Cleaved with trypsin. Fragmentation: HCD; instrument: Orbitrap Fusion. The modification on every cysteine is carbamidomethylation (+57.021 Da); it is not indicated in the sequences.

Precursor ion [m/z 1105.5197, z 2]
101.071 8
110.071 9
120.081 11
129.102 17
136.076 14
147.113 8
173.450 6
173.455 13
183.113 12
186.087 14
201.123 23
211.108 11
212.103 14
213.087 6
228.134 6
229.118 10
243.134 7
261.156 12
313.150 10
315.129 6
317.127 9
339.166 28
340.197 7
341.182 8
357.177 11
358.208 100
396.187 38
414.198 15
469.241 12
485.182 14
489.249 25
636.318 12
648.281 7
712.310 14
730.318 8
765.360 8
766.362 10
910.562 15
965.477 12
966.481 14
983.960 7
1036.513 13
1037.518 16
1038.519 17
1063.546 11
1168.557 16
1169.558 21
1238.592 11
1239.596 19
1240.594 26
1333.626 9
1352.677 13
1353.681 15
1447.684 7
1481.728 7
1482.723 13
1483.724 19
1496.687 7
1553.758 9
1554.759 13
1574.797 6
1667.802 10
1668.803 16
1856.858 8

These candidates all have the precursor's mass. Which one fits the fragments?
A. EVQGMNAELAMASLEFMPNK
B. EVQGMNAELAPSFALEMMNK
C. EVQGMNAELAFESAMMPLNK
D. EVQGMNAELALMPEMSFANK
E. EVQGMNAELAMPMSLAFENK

Pick A, EVQGMNAELAMASLEFMPNK.

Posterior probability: 0.99
Ions assigned:
y(1): 147.113
y(2): 261.156
y(3): 358.208
y(4): 489.249
y(5): 636.318
y(6): 765.360
y(8): 965.477
y(9): 1036.513
y(11): 1238.592
b(2): 229.118
b(3): 357.177
b(4): 414.198
b(7): 730.318
y(1)-18: 129.102
y(3)-18: 340.197
y(3)-17: 341.182
b(2)-18: 211.108
b(3)-18: 339.166
b(4)-18: 396.187
b(7)-18: 712.310
a(2): 201.123
int QG: 186.087
int PN: 212.103
int VQ: 228.134
int EL: 243.134
int NAE: 315.129
int QGM: 317.127
immonium Q: 101.071
immonium F: 120.081
y(8) iso1: 966.481
y(9) iso1: 1037.518
y(9) iso2: 1038.519